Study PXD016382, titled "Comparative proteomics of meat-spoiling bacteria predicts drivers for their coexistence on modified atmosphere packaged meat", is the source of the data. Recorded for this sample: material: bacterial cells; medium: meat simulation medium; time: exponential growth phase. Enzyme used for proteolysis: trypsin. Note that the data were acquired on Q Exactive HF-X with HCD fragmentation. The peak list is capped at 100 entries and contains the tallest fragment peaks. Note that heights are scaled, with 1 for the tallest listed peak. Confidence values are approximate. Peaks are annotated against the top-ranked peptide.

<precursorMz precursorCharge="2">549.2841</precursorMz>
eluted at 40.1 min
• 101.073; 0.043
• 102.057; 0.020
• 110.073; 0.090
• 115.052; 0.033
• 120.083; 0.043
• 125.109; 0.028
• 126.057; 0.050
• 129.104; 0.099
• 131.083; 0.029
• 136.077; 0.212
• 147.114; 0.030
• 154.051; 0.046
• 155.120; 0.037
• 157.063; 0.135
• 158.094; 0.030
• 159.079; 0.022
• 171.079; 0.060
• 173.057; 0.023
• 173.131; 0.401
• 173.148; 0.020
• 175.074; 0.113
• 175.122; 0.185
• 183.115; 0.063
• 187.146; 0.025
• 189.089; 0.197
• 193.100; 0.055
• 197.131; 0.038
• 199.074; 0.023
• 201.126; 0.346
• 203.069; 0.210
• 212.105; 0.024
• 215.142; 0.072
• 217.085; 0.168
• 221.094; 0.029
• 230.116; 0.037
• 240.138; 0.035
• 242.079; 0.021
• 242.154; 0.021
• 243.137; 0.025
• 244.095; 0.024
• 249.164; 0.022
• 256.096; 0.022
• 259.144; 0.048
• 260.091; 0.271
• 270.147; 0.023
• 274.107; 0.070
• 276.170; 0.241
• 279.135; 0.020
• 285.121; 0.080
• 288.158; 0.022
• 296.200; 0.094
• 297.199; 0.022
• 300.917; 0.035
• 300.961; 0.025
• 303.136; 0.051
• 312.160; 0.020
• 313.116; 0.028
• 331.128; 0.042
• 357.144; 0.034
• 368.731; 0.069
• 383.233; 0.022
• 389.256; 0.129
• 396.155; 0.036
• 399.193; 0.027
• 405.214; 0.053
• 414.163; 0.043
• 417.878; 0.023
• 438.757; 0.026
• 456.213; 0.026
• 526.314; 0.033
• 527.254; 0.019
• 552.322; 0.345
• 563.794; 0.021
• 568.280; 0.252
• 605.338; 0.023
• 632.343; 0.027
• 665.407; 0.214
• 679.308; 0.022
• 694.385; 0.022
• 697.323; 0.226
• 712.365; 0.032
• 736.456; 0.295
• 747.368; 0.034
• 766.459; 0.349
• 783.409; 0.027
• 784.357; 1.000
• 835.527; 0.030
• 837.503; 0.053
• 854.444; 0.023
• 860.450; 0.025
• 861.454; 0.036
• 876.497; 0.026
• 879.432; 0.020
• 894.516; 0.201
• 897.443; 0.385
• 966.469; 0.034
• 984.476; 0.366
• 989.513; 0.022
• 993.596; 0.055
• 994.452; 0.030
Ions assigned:
784.357: y6
173.131: a2
897.443: y7
984.476: y8
201.126: b2
568.280: y4
276.170: y2
697.323: y5
136.077: imm Y
175.122: y1
296.200: b3-H2O
183.115: b2-H2O
405.214: y3
259.144: y2-NH3
966.469: y8-H2O
158.094: y1-NH3
270.147: int(SIS-H2O)
383.233: b4-H2O
679.308: y5-H2O
288.158: int(SIS)
102.057: imm E
879.432: y7-H2O
Sequence: LSISEYETR - 0.99
Molecular formula: C47H76N12O18; Mass error: +12.4 ppm; Backbone bonds with an ion: 8 of 8; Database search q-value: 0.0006; From protein: Hydroxymethylglutaryl-CoA synthase (RAK27_11100, A0AAW9K688); Neutral mass: 1096.554 Da; Order not shown by the fragments: none
Likely co-fragmented peptide: SEGYSEGTVPLHTLR (3+, m/z 549.29): b2 217.085, b3 274.107, y3 389.256, y4 526.314, y6 736.456, y7 835.527, y9 993.596